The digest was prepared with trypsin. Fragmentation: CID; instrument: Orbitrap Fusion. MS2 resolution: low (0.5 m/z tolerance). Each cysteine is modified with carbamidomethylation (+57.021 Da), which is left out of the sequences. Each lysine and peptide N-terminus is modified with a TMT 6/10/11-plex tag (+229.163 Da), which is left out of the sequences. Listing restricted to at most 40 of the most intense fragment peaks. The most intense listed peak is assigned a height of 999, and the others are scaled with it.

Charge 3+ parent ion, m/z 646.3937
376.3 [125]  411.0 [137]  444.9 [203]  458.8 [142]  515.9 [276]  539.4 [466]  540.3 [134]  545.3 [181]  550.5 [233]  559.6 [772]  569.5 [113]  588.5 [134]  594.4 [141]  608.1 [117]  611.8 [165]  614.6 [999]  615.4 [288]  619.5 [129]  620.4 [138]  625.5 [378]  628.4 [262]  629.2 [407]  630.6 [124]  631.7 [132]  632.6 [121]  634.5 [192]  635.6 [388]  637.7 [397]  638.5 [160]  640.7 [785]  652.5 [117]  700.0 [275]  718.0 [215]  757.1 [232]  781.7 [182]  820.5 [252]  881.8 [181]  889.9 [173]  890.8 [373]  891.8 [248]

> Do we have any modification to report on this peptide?
No, there is none to report.

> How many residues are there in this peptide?
Its length is 11 residues.

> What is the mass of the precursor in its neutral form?
The neutral mass is 1936.159 Da, from (m/z − 1.00728) × 3.

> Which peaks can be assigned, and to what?
376.3: y1 +K, 539.4: y2 +Y, 652.5: y3 +I, 820.5: y5 +PA, 411.0: y5++, 611.8: y9++, 458.8: b4++, 515.9: b5++ +N, 608.1: b7++ +SP, 700.0: b9++ +AI, 781.7: b10++ +Y, 550.5: b6-H2O++, 559.6: b6++ or a1, 634.5: b8-H2O++ or y3-H2O, 640.7: parent-H2O+++, 540.3: y2 isotope

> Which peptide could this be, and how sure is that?
- KETVNSPAIYK (confidence 0.99)